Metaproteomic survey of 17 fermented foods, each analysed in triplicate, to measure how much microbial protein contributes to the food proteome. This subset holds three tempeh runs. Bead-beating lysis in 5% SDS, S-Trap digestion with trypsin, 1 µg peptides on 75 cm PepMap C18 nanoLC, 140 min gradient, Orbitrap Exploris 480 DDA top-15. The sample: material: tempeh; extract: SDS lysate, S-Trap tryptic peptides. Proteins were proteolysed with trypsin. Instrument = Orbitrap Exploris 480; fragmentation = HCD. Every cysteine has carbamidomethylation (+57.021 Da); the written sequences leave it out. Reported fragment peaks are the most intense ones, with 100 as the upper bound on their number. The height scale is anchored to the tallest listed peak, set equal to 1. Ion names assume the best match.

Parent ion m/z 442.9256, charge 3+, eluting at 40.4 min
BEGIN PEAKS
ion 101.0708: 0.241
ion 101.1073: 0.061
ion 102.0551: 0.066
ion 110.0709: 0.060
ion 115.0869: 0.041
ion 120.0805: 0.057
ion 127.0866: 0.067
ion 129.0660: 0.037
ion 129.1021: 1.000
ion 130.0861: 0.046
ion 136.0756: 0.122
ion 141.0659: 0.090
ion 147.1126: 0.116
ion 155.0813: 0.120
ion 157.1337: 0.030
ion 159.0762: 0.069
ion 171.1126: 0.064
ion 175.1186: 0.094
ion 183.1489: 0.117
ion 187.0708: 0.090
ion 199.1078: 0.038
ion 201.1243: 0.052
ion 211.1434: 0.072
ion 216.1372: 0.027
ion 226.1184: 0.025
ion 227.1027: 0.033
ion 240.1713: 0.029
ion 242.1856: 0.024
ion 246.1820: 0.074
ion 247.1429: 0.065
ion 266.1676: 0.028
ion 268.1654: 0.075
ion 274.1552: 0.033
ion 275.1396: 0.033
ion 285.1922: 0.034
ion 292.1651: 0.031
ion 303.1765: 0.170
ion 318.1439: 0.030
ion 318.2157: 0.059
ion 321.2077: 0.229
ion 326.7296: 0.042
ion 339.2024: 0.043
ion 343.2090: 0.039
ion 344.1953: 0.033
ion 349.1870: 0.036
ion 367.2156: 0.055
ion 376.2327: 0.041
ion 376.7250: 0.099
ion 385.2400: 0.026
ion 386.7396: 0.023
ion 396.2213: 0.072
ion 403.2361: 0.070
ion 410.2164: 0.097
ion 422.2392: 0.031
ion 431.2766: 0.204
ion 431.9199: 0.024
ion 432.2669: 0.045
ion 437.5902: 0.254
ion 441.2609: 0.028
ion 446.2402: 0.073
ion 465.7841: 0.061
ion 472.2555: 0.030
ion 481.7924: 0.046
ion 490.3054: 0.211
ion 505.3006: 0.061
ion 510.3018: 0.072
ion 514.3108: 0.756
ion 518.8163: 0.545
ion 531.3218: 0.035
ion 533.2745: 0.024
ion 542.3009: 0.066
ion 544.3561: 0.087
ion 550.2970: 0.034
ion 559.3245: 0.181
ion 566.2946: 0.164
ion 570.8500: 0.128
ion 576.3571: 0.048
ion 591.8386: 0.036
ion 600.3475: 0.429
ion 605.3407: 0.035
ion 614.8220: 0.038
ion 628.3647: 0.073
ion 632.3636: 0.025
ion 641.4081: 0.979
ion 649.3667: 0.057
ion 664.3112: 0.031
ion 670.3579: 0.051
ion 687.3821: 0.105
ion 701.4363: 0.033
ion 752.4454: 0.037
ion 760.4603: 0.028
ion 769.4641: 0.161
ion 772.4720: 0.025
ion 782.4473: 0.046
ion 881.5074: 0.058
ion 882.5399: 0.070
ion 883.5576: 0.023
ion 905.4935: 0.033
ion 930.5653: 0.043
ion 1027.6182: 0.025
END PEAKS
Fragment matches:
147.1126  y_1+ +K
246.1820  y_2+ +V
632.3636  y_5+ +KEE
760.4603  y_6+ +K
930.5653  y_8+ +GL
465.7841  y_8++
1027.6182  y_9+ +P
514.3108  y_9++
343.2090  y_9+++
570.8500  y_10++ +L
628.3647  y_11++ +D
187.0708  b_2+ +AD
129.1021  y_1-H2O+
130.0861  y_1-NH3+
505.3006  y_9-H2O++
339.2024  b_7-H2O++
159.0762  a_2+
101.1073  immonium K
102.0551  immonium E
Proposed peptides:
#1 ADLPGLKKEEVK (50%)
#2 ADIPGLKKEEVK (50%)
These differ only by I and L, which have the same mass.